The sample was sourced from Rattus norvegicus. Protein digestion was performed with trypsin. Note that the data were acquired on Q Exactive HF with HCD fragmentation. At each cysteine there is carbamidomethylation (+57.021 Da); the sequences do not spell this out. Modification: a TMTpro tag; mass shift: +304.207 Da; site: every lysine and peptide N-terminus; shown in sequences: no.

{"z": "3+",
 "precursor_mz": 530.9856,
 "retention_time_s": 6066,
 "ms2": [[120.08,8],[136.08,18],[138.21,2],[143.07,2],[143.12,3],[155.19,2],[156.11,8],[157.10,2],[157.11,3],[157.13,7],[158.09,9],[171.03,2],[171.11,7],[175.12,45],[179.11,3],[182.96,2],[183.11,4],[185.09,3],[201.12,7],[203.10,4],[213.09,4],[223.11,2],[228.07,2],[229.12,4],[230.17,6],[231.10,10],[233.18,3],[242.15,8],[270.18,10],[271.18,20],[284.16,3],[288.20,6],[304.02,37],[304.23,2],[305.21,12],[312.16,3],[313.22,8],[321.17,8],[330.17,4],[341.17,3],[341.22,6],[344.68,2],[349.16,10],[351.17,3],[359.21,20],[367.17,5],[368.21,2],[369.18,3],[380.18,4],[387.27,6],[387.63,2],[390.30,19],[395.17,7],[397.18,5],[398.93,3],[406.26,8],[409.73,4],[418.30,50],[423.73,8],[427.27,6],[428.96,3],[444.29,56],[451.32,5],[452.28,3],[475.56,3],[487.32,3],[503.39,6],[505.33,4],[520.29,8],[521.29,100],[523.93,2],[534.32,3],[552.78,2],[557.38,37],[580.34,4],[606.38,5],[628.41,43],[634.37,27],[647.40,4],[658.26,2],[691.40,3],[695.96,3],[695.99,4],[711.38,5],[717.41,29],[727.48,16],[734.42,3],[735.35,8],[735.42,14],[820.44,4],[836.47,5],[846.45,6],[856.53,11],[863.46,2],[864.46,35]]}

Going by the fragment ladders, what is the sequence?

The precursor appears at m/z 530.9856 with charge 3+; its neutral mass is 1589.935 Da.

We read the y series from the C-terminus, starting from water plus a proton (19.018):
y1 175.12: +156.10 = R
y2 288.20: +113.08 = L/I
y3 387.27: +99.07 = V
y4 444.29: +57.02 = G
y5 557.38: +113.09 = L/I
y6 628.41: +71.03 = A
y7 727.48: +99.07 = V
y8 856.53: +129.05 = E
Going from the last y ion to the whole peptide (MH+): 734.41 = an open gap

The b series is read from the N-terminus and starts from a proton (1.007):
b1 406.26: +405.25 = T with the terminal +304.21
b2 521.29: +115.03 = D
b3 634.37: +113.08 = L/I
b4 735.42: +101.05 = T
b5 864.46: +129.04 = E

The matched peptide reads TDITEVALGVLR and has a calculated mass of 1589.931 Da. These steps cannot tell L from I.

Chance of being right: 99%
Interpreted peaks: 521.29 b2+, 444.29 y4+, 175.12 y1+, 628.41 y6+, 557.38 y5+, 864.46 b5+, 717.41 b4-H2O+, 634.37 b3+, 271.18 y2-NH3+, 727.48 y7+, 735.42 b4+, 305.21 tag ion, 856.53 y8+, 231.10 int(TE), 270.18 int(LGV), 158.09 y1-NH3+, 406.26 b1+, 242.15 int(ALG), 201.12 int(DI-CO), 171.11 int(VA), 288.20 y2+, 846.45 b5-H2O+, 387.27 y3+, 427.27 y4-NH3+, 341.22 int(VALG), 836.47 a5+, 606.38 a3+, 213.09 int(TE-H2O), 229.12 int(DI), 203.10 int(TE-CO), 330.17 int(DIT), 312.16 int(DIT-H2O), 143.12 int(VA-CO), 157.11 y1-H2O+, 157.10 int(GV)